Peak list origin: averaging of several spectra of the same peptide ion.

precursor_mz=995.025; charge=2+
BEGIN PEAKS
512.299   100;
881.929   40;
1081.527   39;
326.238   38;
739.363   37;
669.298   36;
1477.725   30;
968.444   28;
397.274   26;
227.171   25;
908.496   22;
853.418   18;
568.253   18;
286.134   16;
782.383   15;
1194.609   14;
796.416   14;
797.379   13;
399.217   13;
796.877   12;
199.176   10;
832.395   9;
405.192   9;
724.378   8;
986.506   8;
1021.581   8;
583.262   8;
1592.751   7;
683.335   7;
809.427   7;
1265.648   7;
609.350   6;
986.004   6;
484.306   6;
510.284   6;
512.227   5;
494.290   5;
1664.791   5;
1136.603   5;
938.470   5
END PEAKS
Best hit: LIVADPDAILDALTYEEK
Confidence in the match: 99%
Mods: none
Calculated monoisotopic mass: 1988.0354 Da
Order not fixed by the main ion series: E16-K18
Peak assignments:
  512.299 b5
  881.929 y16++
  1081.527 y9
  326.238 b3
  739.363 y13++
  669.298 y5
  1477.725 y13
  968.444 y8
  397.274 b4
  227.171 b2
  908.496 b9
  853.418 y7
  568.253 y4
  286.134 int VAD
  782.383 y6
  1194.609 y10
  797.379 y14++ isotope
  399.217 int IVAD
  796.877 y14++
  199.176 a2
  832.395 y15++
  405.192 y3
  724.378 b7
  986.506 precursor-NH3++
  1021.581 b10
  1592.751 y14
  1265.648 y11
  609.350 b6
  986.004 precursor-H2O++
  484.306 a5
  510.284 int PDAIL
  494.290 b5-H2O
  1136.603 b11
  938.470 y17++

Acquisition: The sample is from Zea mays. Spectra were acquired by CID fragmentation.